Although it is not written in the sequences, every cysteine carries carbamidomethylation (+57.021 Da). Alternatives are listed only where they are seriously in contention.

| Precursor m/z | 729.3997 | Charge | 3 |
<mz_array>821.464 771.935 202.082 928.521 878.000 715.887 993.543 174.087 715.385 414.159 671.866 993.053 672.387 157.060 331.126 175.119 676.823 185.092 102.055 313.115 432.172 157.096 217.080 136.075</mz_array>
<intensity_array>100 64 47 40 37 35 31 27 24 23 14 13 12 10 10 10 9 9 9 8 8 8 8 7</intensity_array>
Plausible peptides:
* NSETIVLSRPQEGITATLTR - 0.90
Elemental formula: C92H160N28O33
Theoretical neutral mass: 2185.1703 Da
Residues whose order the peaks leave open: N1-S2, R9-T19
Marked peaks:
102.06  imm E
174.09  a2
175.12  y1
202.08  b2
217.08  internal SE
313.12  b3-H2O
331.13  b3
414.16  b4-H2O
432.17  b4
671.87  y12^2
715.39  y13^2
715.89  y13^2 M+1
771.94  y14^2
821.46  y15^2
878.00  y16^2
928.52  y17^2
993.05  y18^2

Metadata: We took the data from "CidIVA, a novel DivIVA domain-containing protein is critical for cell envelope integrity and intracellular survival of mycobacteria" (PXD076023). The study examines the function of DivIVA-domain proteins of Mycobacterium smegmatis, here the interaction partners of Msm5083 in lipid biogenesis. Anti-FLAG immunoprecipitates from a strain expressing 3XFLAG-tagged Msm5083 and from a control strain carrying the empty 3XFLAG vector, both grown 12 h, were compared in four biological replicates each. enzyme=trypsin. Spectra from orbitrap, fragmentation method HCD.